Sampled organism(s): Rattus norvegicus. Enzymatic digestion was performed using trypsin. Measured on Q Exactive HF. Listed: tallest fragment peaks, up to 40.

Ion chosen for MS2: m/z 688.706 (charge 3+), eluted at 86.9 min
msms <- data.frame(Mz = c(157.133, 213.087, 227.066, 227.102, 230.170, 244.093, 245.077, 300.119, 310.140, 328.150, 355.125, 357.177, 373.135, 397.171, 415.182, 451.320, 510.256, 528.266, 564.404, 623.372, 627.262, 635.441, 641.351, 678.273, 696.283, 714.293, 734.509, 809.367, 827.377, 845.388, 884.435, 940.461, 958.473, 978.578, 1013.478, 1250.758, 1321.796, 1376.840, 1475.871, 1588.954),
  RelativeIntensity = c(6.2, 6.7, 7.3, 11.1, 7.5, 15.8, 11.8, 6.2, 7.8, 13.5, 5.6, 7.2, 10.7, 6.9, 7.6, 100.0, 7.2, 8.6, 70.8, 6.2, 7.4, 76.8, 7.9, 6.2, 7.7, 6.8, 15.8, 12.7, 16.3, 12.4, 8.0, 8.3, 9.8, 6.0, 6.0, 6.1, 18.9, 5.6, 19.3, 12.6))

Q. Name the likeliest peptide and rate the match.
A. ETSPETSLIQDEVALK[TMTpro], 99%

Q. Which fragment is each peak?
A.
451.320,y1
564.404,y2
635.441,y3
734.509,y4
978.578,y6
415.182,b4
845.388,b8
958.473,b9
213.087,b2-H2O
300.119,b3-H2O
397.171,b4-H2O
627.262,b6-H2O
714.293,b7-H2O
827.377,b8-H2O
940.461,b9-H2O
227.066,internal-DE-H2O
227.102,internal-PE
244.093,internal-QD
245.077,internal-DE
310.140,internal-PET-H2O
328.150,internal-PET
355.125,internal-QDE-H2O
357.177,internal-IQD
373.135,internal-QDE
528.266,internal-PETSL
641.351,internal-PETSLI

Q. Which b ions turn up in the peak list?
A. b4, b8 and b9.

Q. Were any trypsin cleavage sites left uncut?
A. No site was missed.

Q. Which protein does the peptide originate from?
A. Microtubule-associated protein 2 (Map2, P15146), residues 1160 to 1175.

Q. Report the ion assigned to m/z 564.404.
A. Ion y2 is the peak at m/z 564.404: the last 2 residues (LK), charge 1+.